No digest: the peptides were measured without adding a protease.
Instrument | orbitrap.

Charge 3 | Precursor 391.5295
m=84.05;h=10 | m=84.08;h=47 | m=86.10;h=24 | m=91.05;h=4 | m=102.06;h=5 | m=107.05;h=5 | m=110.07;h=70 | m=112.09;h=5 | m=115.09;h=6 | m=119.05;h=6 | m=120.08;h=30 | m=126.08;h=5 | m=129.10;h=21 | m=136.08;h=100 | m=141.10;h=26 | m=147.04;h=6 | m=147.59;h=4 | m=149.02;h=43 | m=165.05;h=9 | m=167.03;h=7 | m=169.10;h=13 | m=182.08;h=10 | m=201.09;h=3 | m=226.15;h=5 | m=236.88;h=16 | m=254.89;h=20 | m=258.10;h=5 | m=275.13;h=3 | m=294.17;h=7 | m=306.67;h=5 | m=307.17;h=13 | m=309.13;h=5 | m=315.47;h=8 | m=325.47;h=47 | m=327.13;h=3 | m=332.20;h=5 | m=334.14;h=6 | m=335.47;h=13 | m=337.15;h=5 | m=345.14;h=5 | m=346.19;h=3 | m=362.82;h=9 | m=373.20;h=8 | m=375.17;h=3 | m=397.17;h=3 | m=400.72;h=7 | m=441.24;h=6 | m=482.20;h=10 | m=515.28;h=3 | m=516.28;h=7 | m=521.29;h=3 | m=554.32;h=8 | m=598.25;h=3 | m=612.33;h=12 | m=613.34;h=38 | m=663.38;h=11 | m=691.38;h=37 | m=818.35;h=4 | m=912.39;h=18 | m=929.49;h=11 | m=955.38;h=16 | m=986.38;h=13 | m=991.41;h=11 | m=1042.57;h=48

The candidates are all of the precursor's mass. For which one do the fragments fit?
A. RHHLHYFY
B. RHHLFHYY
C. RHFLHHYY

Option: C; peptide: RHFLHHYY. Count the b and y ions that match: 3 for A, 7 for B and 9 for C.

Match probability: 0.99
Peak identities: 86.10 = imm(L/I), 110.07 = imm(H), 112.09 = imm(R-NH3), 120.08 = imm(F), 136.08 = imm(Y), 147.59 = b2++, 182.08 = y1, 294.17 = b2, 345.14 = y2, 346.19 = b5++, 441.24 = b3, 482.20 = y3, 554.32 = b4, 663.38 = a5, 691.38 = b5